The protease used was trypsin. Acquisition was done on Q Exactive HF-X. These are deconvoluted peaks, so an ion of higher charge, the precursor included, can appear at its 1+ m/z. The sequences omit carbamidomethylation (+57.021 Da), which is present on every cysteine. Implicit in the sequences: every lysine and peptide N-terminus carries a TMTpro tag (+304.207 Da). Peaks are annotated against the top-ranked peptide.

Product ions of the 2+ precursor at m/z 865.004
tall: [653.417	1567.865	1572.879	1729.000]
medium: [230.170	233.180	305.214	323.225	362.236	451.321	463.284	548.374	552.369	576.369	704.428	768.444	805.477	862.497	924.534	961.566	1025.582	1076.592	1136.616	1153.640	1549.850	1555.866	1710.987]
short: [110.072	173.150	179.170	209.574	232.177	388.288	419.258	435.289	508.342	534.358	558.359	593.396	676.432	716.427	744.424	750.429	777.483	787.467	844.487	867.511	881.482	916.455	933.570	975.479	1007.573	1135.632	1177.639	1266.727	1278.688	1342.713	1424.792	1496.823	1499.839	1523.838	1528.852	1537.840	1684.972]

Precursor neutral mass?
1727.993 Da, obtained as 2 × (m/z − 1.00728).

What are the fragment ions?
451.32 = y1 | 552.37 = y2 | 653.42 = y3 | 768.44 = y4 | 867.51 = y5 | 924.53 = y6 | 1025.58 = y7 | 1153.64 = y8 | 1266.73 = y9 | 362.24 = b1 | 463.28 = b2 | 576.37 = b3 | 704.43 = b4 | 805.48 = b5 | 862.50 = b6 | 961.57 = b7 | 1076.59 = b8 | 1177.64 = b9 | 1278.69 = b10 | 534.36 = y2-H2O | 750.43 = y4-H2O | 1007.57 = y7-H2O | 1135.63 = y8-H2O | 1136.62 = y8-NH3 | 558.36 = b3-H2O | 787.47 = b5-H2O | 844.49 = b6-H2O | 435.29 = a2 | 548.37 = a3 | 676.43 = a4 | 777.48 = a5 | 933.57 = a7 | 1729.00 = prec | 305.21 = whole tag

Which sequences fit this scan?
* GTIQTGVDTTK - very strong, 99%

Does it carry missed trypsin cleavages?
Count: 0.

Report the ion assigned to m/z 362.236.
The signal at m/z 362.236 corresponds to b1, namely the first residue (G), charge 1+.